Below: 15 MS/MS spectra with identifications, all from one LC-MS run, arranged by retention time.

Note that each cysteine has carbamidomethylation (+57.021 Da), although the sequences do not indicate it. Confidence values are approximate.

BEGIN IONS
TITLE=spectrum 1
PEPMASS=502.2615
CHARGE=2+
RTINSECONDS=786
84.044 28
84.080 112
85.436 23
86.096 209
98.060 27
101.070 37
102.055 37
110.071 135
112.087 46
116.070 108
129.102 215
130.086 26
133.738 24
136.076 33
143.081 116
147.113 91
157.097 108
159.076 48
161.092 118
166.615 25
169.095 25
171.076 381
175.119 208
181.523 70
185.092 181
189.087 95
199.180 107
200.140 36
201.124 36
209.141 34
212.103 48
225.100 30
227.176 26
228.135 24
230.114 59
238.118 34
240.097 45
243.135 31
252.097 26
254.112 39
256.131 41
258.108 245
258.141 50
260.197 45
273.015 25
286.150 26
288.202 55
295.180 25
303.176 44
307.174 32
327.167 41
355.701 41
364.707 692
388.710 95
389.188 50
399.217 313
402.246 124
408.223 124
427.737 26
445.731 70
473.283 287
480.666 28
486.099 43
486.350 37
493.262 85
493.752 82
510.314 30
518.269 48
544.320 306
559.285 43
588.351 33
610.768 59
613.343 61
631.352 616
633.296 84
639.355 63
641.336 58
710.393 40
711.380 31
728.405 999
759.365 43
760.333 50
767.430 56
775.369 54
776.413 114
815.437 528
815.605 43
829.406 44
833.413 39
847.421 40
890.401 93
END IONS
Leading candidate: STSPSAAVQR
Certainty: 0.99
Alternative assignments: none
Precursor error: -1.0 ppm | Backbone bonds with an ion: 8 of 9 | Source protein: Histone lysine methyltransferase, SET, putative (TGME49_292170, S8F0I2) | Residues: 513-522 | Neutral mass: 1002.508 Da | Stretches of unproven order: S1-T2
What each peak is: y1 175.119 | y2 303.176 | y3 402.246 | y4 473.283 | y5 544.320 | y6 631.352 | y7 728.405 | y7^2 364.707 | y8 815.437 | y8^2 408.223 | b2 189.087 | b9 829.406 | y2-NH3 286.150 | y6-H2O 613.343 | y6-H2O^2 307.174 | y7-H2O 710.393 | y7-NH3 711.380 | y7-H2O^2 355.701 | y8-H2O^2 399.217 | b2-H2O 171.076 | b3-H2O 258.108 | a2 161.092 | parent-H2O^2 493.262 | parent-NH3^2 493.752 | int. AA 143.081 | int. SP-CO 157.097 | int. SA 159.076 | int. SP 185.092 | int. VQ-CO 200.140 | int. SAA-H2O 212.103 | int. VQ 228.135 | int. SAA 230.114 | int. PSA-H2O 238.118 | int. PSA 256.131 | int. PSAA 327.167 | immonium Q-NH3 84.044 | immonium Q 101.070 | immonium R-NH3 112.087

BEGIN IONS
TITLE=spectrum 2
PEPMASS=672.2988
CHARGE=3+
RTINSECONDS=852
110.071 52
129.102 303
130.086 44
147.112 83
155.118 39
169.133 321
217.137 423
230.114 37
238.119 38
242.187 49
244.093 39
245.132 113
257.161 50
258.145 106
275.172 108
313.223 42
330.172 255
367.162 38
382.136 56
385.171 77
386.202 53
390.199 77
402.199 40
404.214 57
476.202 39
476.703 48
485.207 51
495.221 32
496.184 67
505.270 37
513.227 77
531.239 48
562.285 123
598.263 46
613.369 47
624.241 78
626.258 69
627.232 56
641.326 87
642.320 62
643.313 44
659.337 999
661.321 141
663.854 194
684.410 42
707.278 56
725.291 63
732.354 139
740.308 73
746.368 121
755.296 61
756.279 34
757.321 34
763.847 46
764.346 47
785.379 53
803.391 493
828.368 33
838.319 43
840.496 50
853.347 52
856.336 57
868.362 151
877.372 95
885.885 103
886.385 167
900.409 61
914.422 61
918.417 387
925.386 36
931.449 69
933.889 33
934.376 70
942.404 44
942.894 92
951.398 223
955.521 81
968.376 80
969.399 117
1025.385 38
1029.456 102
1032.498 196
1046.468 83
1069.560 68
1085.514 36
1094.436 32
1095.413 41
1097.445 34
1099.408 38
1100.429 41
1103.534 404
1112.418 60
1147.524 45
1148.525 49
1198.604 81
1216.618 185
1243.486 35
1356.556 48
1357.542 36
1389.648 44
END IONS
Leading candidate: IMDEHNQTQDGSPGTEQK
Certainty: 0.99
Alternative assignments: none
Precursor error: +2.4 ppm | Backbone bonds with an ion: 16 of 17 | Source protein: Brf1p family coiled coil protein (TGME49_232440, A0A125YMJ4) | Residues: 320-337 | Neutral mass: 2013.875 Da | Stretches of unproven order: G14-T15
What each peak is: y1 147.112 | y2 275.172 | y3 404.214 | y5 562.285 | y6 659.337 | y6^2 330.172 | y7 746.368 | y8 803.391 | y8^2 402.199 | y9 918.417 | y10 1046.468 | y11 1147.524 | y14^2 763.847 | y15^2 828.368 | y16^2 885.885 | y17^2 951.398 | b2 245.132 | b5 626.258 | b6 740.308 | b7 868.362 | b8^2 485.207 | b12 1356.556 | y1-H2O 129.102 | y1-NH3 130.086 | y2-H2O 257.161 | y2-NH3 258.145 | y3-H2O 386.202 | y6-H2O 641.326 | y8-H2O 785.379 | y9-H2O 900.409 | y10-NH3 1029.456 | y16-NH3^2 877.372 | y17-H2O^2 942.404 | y17-NH3^2 942.894 | b8-H2O^2 476.202 | a2 217.137 | a5 598.263 | int. QT 230.114 | int. QD 244.093 | int. DEH 382.136 | int. PGTE 385.171 | int. PGTEQ 513.227 | immonium H 110.071 | y14^2 isotope 764.346 | y16^2 isotope 886.385 | y11 isotope 1148.525
Probably co-isolated: KLATQAAGVDNEK (2+), giving b2 242.187 | b3 313.223 | y3 390.199 | b6 613.369 | y7 732.354 | b9 840.496 | y9 931.449 | b10 955.521 | y10 1032.498 | b11 1069.560 | y11 1103.534 | b12 1198.604 | y12 1216.618

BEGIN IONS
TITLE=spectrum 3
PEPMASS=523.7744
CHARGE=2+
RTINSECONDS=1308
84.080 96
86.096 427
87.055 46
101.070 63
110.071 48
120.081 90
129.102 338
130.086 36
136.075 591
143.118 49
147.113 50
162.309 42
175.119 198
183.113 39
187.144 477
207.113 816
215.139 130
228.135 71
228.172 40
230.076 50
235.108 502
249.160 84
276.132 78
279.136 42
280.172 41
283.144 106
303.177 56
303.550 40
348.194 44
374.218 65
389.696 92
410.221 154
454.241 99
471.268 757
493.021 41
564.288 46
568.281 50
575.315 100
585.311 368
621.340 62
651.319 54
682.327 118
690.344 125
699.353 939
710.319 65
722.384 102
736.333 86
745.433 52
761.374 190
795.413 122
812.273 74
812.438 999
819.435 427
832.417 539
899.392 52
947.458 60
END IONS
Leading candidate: AYLNNPAQR
Certainty: 0.99
Alternative assignments: none
Precursor error: +3.6 ppm | Backbone bonds with an ion: 7 of 8 | Source protein: RNA recognition motif-containing protein (TGME49_294710, A0A125YVJ3) | Residues: 54-62 | Neutral mass: 1045.534 Da | Stretches of unproven order: A1-Y2
What each peak is: y1 175.119 | y2 303.177 | y3 374.218 | y4 471.268 | y5 585.311 | y6 699.353 | y7 812.438 | b2 235.108 | b3 348.194 | y4-NH3 454.241 | y5-NH3 568.281 | y6-NH3 682.327 | y7-NH3 795.413 | a2 207.113 | int. LN 228.135 | immonium L/I 86.096 | immonium N 87.055 | immonium Q 101.070 | immonium Y 136.075
Probably co-isolated: TLAADETVAR (2+), giving b2 215.139 | y5 575.315 | y6 690.344 | y7 761.374 | y8 832.417

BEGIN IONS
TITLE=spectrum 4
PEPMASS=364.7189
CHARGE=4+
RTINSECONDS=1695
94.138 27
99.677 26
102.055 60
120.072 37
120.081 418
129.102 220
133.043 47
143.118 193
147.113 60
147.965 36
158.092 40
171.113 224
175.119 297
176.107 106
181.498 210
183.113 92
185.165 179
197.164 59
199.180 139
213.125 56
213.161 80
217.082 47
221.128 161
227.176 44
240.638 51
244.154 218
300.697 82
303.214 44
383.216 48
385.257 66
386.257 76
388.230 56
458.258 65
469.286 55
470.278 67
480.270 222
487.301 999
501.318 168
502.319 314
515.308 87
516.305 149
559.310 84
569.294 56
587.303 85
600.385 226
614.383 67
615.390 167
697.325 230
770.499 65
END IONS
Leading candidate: KISEEVAVIPSKR
Certainty: 0.99
Alternative assignments: none
Precursor error: +0.6 ppm | Backbone bonds with an ion: 7 of 12 | Source protein: Ribosomal protein RPS17 (RPS17, A0A125YWE8) | Residues: 33-45 | Neutral mass: 1454.846 Da | Stretches of unproven order: K1-E4, A7-V8, P10-S11
What each peak is: y1 175.119 | y2 303.214 | y4 487.301 | y4^2 244.154 | y5 600.385 | y5^2 300.697 | y7 770.499 | b4 458.258 | b5 587.303 | y1-NH3 158.092 | y4-H2O 469.286 | y4-NH3 470.278 | b5-H2O 569.294 | a5 559.310 | immonium E 102.055

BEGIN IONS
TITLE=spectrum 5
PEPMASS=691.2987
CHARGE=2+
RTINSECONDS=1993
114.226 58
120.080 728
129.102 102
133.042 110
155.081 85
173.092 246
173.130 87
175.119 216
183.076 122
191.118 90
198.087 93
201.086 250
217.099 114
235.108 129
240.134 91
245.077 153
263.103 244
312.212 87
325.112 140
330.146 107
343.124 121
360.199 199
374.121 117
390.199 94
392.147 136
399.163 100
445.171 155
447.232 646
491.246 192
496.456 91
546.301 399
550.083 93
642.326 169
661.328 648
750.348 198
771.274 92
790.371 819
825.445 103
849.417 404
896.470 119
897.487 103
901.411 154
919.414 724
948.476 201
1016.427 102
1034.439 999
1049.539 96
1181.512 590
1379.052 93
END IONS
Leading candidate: EAFDEEDVSGQR
Certainty: 0.99
Alternative assignments: none
Precursor error: +2.5 ppm | Backbone bonds with an ion: 9 of 11 | Source protein: Transmembrane protein (TGME49_207920, S8FF48) | Residues: 179-190 | Neutral mass: 1380.583 Da | Stretches of unproven order: E1-A2, G10-Q11
What each peak is: y1 175.119 | y3 360.199 | y4 447.232 | y5 546.301 | y6 661.328 | y7 790.371 | y8 919.414 | y9 1034.439 | y10 1181.512 | b2 201.086 | y8-H2O 901.411 | y9-H2O 1016.427 | b2-H2O 183.076 | b3-H2O 330.146 | b4-H2O 445.171 | a2 173.092 | int. FD-CO 235.108 | int. DE 245.077 | int. FD 263.103 | int. DEE 374.121 | int. FDE 392.147 | immonium F 120.080

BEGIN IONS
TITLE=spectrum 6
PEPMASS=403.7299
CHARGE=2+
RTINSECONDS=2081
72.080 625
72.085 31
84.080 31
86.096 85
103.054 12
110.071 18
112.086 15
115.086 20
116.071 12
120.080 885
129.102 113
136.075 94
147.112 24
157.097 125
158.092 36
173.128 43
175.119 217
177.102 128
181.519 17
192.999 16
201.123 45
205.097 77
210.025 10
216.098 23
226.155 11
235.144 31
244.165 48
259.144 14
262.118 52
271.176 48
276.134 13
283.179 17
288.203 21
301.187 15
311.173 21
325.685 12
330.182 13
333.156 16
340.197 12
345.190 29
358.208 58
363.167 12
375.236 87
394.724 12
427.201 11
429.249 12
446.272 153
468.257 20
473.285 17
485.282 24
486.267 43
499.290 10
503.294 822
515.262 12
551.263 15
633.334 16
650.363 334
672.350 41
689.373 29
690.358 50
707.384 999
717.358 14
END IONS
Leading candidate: VGFGASIR
Certainty: 0.99
Alternative assignments: none
Precursor error: +0.8 ppm | Backbone bonds with an ion: 7 of 7 | Source protein: Rhoptry protein, putative (TGME49_315210, S8G2G8) | Residues: 16-23 | Neutral mass: 805.445 Da | Stretches of unproven order: none
What each peak is: y1 175.119 | y2 288.203 | y3 375.236 | y4 446.272 | y5 503.294 | y6 650.363 | y6^2 325.685 | y7 707.384 | b2 157.097 | y1-NH3 158.092 | y2-NH3 271.176 | y3-NH3 358.208 | y4-NH3 429.249 | y5-H2O 485.282 | y5-NH3 486.267 | y6-NH3 633.334 | y7-H2O 689.373 | y7-NH3 690.358 | y7-H2O^2 345.190 | a2 129.102 | parent-H2O^2 394.724 | int. SI-CO 173.128 | int. GF-CO 177.102 | int. SI 201.123 | int. GF 205.097 | int. GAS 216.098 | int. GFG 262.118 | int. FGA 276.134 | int. GFGA 333.156 | int. FGAS 363.167 | immonium V 72.080 | immonium L/I 86.096 | immonium R-NH3 112.086 | immonium F 120.080

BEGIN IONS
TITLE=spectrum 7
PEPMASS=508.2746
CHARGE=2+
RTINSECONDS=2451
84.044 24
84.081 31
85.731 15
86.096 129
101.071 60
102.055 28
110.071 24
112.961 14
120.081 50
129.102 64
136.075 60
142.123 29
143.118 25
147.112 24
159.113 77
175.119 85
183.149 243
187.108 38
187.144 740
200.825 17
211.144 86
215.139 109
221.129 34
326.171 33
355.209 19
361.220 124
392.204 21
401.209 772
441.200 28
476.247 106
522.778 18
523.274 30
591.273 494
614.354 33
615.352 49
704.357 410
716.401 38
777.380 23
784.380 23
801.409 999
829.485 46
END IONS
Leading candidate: TIPLDDSVR
Certainty: 0.99
Alternative assignments: none
Precursor error: +0.1 ppm | Backbone bonds with an ion: 6 of 8 | Source protein: Transmembrane protein (TGME49_304500, A0A125YXJ4) | Residues: 177-185 | Neutral mass: 1014.535 Da | Stretches of unproven order: T1-I2, S7-V8
What each peak is: y1 175.119 | y3 361.220 | y4 476.247 | y5 591.273 | y6 704.357 | y7 801.409 | y7^2 401.209 | b2 215.139 | y7-NH3 784.380 | y7-H2O^2 392.204 | a2 187.144 | int. SV-CO 159.113 | int. IP-CO 183.149 | int. SV 187.108 | int. IP 211.144 | int. PLD 326.171 | int. PLDD 441.200 | immonium L/I 86.096

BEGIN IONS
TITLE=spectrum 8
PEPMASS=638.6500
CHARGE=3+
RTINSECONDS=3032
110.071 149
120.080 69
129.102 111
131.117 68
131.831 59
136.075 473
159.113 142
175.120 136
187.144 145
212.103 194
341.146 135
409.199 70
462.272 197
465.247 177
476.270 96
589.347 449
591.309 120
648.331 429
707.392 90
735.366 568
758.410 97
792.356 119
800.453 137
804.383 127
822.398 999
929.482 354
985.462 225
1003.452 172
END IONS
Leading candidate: GPLHALPNEYSSGESLSR
Certainty: 0.99
Alternative assignments: none
Precursor error: +0.1 ppm | Backbone bonds with an ion: 10 of 17 | Source protein: Oxidoreductase, 2OG-Fe(II) oxygenase family protein (TGME49_290920, S8G8I7) | Residues: 516-533 | Neutral mass: 1912.928 Da | Stretches of unproven order: G1-A5, P7-N8, S15-S17
What each peak is: y1 175.120 | y4 462.272 | y5 591.309 | y6 648.331 | y7 735.366 | y8 822.398 | y9 985.462 | b5 476.270 | b6 589.347 | b8 800.453 | b9 929.482 | b9^2 465.247 | y8-H2O 804.383 | int. PN 212.103 | int. PNE 341.146 | immonium H 110.071 | immonium Y 136.075

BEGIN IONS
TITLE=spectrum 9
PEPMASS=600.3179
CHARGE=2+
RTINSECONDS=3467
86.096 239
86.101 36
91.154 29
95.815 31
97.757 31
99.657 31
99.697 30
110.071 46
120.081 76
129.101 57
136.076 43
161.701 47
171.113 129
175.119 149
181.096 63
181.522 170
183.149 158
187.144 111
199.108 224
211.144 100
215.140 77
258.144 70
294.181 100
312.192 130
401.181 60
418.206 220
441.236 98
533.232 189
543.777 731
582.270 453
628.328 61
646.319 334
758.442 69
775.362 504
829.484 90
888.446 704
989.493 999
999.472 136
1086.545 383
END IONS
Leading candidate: IPTLELDNER
Certainty: 0.99
Alternative assignments: none
Precursor error: +1.6 ppm | Backbone bonds with an ion: 8 of 9 | Source protein: Uncharacterized protein (TGME49_254570, S8GSZ6) | Residues: 1337-1346 | Neutral mass: 1198.621 Da | Stretches of unproven order: N8-E9
What each peak is: y1 175.119 | y3 418.206 | y4 533.232 | y5 646.319 | y6 775.362 | y7 888.446 | y8 989.493 | y9 1086.545 | y9^2 543.777 | b2 211.144 | b3 312.192 | y3-NH3 401.181 | b3-H2O 294.181 | a2 183.149 | int. PT-CO 171.113 | int. PT-H2O 181.096 | int. TL-CO 187.144 | int. PT 199.108 | int. TL 215.140 | int. PTLE 441.236 | immonium L/I 86.096

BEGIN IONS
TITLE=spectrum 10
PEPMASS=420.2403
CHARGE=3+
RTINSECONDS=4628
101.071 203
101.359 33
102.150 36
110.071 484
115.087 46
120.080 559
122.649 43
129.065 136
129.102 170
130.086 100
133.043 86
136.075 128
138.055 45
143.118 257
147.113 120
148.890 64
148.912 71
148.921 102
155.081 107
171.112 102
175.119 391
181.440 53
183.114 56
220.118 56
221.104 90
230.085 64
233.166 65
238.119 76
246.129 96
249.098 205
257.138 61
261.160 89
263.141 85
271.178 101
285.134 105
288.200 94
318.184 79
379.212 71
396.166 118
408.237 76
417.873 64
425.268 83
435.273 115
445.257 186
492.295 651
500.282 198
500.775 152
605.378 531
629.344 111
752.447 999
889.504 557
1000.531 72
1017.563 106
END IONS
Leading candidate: AGLQHFLGFIR
Certainty: 0.99
Alternative assignments: none
Precursor error: +0.7 ppm | Backbone bonds with an ion: 9 of 10 | Source protein: HECT-type E3 ubiquitin transferase (TGME49_295710, S8GV37) | Residues: 6040-6050 | Neutral mass: 1257.699 Da | Stretches of unproven order: A1-G2
What each peak is: y1 175.119 | y2 288.200 | y3 435.273 | y4 492.295 | y5 605.378 | y6 752.447 | y7 889.504 | y7^2 445.257 | y8 1017.563 | b2 129.065 | y2-NH3 271.178 | y8-NH3 1000.531 | y8-NH3^2 500.775 | a2 101.071 | int. GL-CO 143.118 | int. GL 171.112 | int. FL-CO 233.166 | int. HF-CO 257.138 | int. FL 261.160 | int. HF 285.134 | int. FLG 318.184 | int. LQH 379.212 | immonium H 110.071 | immonium F 120.080

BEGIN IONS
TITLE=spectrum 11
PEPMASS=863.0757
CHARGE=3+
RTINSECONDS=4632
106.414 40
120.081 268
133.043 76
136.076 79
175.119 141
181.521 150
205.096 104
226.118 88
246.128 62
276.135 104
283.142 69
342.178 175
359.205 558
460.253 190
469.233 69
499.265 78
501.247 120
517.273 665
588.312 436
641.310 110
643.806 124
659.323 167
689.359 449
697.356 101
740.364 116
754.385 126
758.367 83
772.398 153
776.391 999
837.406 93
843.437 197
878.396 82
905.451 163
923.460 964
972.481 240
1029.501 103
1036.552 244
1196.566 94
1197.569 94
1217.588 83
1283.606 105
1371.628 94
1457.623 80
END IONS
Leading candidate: FGAPQGTLAEGTSSSCLFSTAGTPSR
Certainty: 0.99
Alternative assignments: none
Precursor error: +1.3 ppm | Backbone bonds with an ion: 20 of 25 | Source protein: AP2 domain transcription factor AP2X-7 (AP2X7, S8GDK2) | Residues: 781-806 | Neutral mass: 2586.205 Da | Stretches of unproven order: F1-G2, P4-Q5, G6-T7, T12-S13, P24-S25
What each peak is: y1 175.119 | y3 359.205 | y4 460.253 | y5 517.273 | y6 588.312 | y7 689.359 | y8 776.391 | y9 923.460 | y10 1036.552 | y11 1196.566 | y12 1283.606 | b2 205.096 | b3 276.135 | b5 501.247 | b7 659.323 | b8 772.398 | b9 843.437 | b10 972.481 | b11 1029.501 | b13 1217.588 | y3-NH3 342.178 | y5-H2O 499.265 | y9-H2O 905.451 | b7-H2O 641.310 | b8-H2O 754.385 | int. PQ 226.118 | int. PQG 283.142 | immonium F 120.081 | immonium C(cam) 133.043 | y11 isotope 1197.569

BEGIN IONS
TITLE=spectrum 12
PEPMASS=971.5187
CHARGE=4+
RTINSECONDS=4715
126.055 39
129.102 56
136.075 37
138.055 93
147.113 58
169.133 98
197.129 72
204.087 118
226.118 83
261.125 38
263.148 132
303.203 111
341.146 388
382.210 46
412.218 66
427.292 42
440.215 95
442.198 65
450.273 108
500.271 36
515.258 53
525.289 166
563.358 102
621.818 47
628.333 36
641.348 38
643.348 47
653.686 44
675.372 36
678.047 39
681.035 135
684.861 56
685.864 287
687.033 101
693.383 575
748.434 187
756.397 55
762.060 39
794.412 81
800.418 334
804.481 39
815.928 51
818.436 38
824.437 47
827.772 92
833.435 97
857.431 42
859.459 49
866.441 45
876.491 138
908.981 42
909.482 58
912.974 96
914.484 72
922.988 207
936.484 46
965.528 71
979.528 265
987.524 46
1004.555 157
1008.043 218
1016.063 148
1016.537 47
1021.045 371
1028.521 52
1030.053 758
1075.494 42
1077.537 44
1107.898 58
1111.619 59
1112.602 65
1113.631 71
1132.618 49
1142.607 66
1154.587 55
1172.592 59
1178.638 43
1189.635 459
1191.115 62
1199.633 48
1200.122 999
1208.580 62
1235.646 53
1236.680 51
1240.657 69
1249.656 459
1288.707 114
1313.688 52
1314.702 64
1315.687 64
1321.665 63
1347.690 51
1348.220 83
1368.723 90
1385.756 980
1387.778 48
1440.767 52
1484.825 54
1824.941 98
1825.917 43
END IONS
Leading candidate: RRPDGASSVASSAKPYTILTPQDVPVGQQQGQLFGVK
Certainty: 0.99
Alternative assignments: none
Precursor error: +1.8 ppm | Backbone bonds with an ion: 21 of 36 | Source protein: PSP protein (TGME49_314740, S8G2M6) | Residues: 563-599 | Neutral mass: 3882.046 Da | Stretches of unproven order: R1-D4, G5-A13, P15-Y16, P21-Q22, G31-Q32, G35-V36
What each peak is: y1 147.113 | y3 303.203 | y4 450.273 | y5 563.358 | y7 748.434 | y8 876.491 | y9 1004.555 | y10 1132.618 | y11 1189.635 | y12 1288.707 | y13 1385.756 | y13^2 693.383 | y14 1484.825 | y15^2 800.418 | y17 1824.941 | y17^2 912.974 | b4 525.289 | b4^2 263.148 | b13^2 621.818 | b14^2 685.864 | b16^2 815.928 | b17^2 866.441 | b18^2 922.988 | b19^2 979.528 | b20^2 1030.053 | b20^3 687.033 | b22^2 1142.607 | b22^3 762.060 | b23^2 1200.122 | b24^2 1249.656 | b24^3 833.435 | b26^2 1347.690 | y1-H2O 129.102 | y8-NH3 859.459 | y9-NH3 987.524 | y11-NH3 1172.592 | y13-NH3 1368.723 | y13-NH3^2 684.861 | y22-H2O^2 1199.633 | y25-NH3^2 1348.220 | b17-H2O^2 857.431 | b18-NH3^2 914.484 | b20-H2O^2 1021.045 | b23-H2O^2 1191.115 | b24-H2O^2 1240.657 | int. VP-CO 169.133 | int. VP 197.129 | int. PQ 226.118 | int. PY 261.125 | int. PQD 341.146 | int. PVGQ 382.210 | int. PQDV 440.215 | immonium Y 136.075

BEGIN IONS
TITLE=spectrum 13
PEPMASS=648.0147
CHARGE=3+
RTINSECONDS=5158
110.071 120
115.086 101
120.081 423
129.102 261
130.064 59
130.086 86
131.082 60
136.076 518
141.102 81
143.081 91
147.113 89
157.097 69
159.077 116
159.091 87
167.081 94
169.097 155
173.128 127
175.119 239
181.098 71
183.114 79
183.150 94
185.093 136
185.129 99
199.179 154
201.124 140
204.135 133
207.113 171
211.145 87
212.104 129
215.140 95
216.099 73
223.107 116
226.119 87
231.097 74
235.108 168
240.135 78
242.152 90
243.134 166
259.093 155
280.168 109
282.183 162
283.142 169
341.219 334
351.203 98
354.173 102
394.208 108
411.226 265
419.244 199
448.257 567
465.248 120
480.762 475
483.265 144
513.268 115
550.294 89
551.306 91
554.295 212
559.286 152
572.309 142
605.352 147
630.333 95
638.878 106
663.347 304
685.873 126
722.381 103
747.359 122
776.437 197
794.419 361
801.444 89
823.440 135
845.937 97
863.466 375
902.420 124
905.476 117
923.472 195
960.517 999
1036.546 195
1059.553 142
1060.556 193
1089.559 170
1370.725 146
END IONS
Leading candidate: AASAASLPALEPSLSQPFGK
Certainty: 0.99
Alternative assignments: none
Precursor error: +0.8 ppm | Backbone bonds with an ion: 11 of 19 | Source protein: Eukaryotic translation initiation factor, putative (TGME49_257350, A0A125YZL1) | Residues: 384-403 | Neutral mass: 1941.022 Da | Stretches of unproven order: S3-L7, P8-L10, S15-Q16
What each peak is: y1 147.113 | y2 204.135 | y3 351.203 | y4 448.257 | y6 663.347 | y7 776.437 | y8 863.466 | y9 960.517 | y9^2 480.762 | y10 1089.559 | y13 1370.725 | y13^2 685.873 | b2 143.081 | b7 572.309 | y1-H2O 129.102 | y1-NH3 130.086 | y5-NH3 559.286 | b3-H2O 212.104 | b4-H2O 283.142 | b7-H2O 554.295 | b9-H2O 722.381 | a2 115.086 | int. AS-CO 131.082 | int. PA-CO 141.102 | int. PS-CO 157.097 | int. AS 159.077 | int. PS-H2O 167.081 | int. PA 169.097 | int. SL-CO 173.128 | int. SL-H2O 183.114 | int. LP-CO 183.150 | int. PS 185.093 | int. AL 185.129 | int. SL 201.124 | int. LP 211.145 | int. LE-CO 215.140 | int. SQ 216.099 | int. QP 226.119 | int. LE 243.134 | int. LPA 282.183 | int. PALE 411.226 | int. PSLSQ 513.268 | immonium F 120.081

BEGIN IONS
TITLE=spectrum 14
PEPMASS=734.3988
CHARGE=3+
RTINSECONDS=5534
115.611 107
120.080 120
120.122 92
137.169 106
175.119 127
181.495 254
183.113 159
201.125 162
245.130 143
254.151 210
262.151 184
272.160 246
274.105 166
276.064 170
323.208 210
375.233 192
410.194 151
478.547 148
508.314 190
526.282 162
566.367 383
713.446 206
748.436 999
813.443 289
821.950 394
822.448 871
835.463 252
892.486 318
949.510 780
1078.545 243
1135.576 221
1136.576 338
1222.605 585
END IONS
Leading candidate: ISAISSPPLLSGEGGSPYLLSR
Certainty: 0.99
Alternative assignments: none
Precursor error: +0.3 ppm | Backbone bonds with an ion: 13 of 21 | Source protein: RNA recognition motif-containing protein (TGME49_265250, S8EZA8) | Residues: 345-366 | Neutral mass: 2200.175 Da | Stretches of unproven order: I1-S2, I4-S6, P7-L10, P17-L19
What each peak is: y1 175.119 | y2 262.151 | y3 375.233 | y6 748.436 | y7 835.463 | y8 892.486 | y9 949.510 | y10 1078.545 | y11 1135.576 | y12 1222.605 | y16^2 821.950 | b2 201.125 | b3 272.160 | y16-NH3^2 813.443 | b2-H2O 183.113 | b3-H2O 254.151 | int. SGE 274.105 | int. PPLLS 508.314

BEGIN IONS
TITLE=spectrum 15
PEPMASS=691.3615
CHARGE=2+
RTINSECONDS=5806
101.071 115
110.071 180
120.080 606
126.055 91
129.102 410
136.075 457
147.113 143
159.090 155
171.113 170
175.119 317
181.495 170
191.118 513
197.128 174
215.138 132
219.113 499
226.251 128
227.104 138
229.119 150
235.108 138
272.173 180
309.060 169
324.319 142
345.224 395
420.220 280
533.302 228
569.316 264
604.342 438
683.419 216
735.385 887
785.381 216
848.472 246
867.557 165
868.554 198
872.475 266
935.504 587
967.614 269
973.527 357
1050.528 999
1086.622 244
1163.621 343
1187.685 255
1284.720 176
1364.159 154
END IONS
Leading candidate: AFIDSLMALGTSR
Certainty: 0.99
Alternative assignments: none
Precursor error: +0.9 ppm | Backbone bonds with an ion: 9 of 12 | Source protein: Uncharacterized protein (TGME49_232080, S8GK56) | Residues: 7481-7493 | Neutral mass: 1380.708 Da | Stretches of unproven order: A1-F2, G10-S12
What each peak is: y1 175.119 | y4 420.220 | y5 533.302 | y6 604.342 | y7 735.385 | y8 848.472 | y9 935.504 | y10 1050.528 | y11 1163.621 | b2 219.113 | a2 191.118 | int. LG 171.113 | int. ID 229.119 | immonium F 120.080

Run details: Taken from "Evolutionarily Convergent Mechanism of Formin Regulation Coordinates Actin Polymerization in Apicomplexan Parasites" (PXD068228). The origin of the sample is Toxoplasma gondii ME49. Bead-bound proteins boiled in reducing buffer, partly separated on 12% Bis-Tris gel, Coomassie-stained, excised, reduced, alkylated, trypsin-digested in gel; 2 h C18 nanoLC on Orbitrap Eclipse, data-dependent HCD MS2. Sample conditions: strain: ME49; extract: in-gel tryptic digest. Proteins were subjected to digestion with trypsin. Source instrument: Orbitrap Eclipse.